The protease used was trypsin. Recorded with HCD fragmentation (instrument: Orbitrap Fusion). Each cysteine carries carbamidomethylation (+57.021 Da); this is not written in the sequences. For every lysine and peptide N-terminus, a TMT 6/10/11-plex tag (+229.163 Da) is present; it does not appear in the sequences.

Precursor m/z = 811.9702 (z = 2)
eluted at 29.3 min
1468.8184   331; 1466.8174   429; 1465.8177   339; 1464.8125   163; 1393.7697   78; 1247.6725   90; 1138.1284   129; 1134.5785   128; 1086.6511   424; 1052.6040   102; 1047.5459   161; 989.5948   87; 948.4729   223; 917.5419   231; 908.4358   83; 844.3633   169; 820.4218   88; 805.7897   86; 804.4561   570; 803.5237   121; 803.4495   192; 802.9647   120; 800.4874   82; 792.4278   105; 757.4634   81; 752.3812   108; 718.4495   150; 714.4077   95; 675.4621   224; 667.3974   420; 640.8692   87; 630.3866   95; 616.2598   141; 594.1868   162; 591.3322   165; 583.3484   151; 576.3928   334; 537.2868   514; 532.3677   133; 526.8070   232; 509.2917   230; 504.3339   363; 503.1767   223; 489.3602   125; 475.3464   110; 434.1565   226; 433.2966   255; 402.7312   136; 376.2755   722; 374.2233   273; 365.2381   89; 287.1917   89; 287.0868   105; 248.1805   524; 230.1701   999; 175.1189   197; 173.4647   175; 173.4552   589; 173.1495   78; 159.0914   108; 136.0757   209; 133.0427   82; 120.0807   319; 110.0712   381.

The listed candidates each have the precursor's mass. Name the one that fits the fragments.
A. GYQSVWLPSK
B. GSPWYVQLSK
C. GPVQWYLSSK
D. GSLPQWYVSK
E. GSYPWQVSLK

Pick E, GSYPWQVSLK. Ion matches (b and y): 3 for A, 8 for B, 3 for C, 4 for D and 15 for E.

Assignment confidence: high, 99%
Fragment ions: 136.0757 = Imm-Y; 159.0914 = Imm-W; 230.1701 = intact tag; 287.1917 = b1+; 374.2233 = b2+; 376.2755 = y1+; 489.3602 = y2+; 509.2917 = a3+; 537.2868 = b3+; 576.3928 = y3+; 675.4621 = y4+; 792.4278 = a5+; 802.9647 = parent-H2O++; 803.4495 = parent-NH3++; 803.5237 = y5+; 820.4218 = b5+; 948.4729 = b6+; 989.5948 = y6+; 1047.5459 = b7+; 1086.6511 = y7+; 1134.5785 = b8+; 1247.6725 = b9+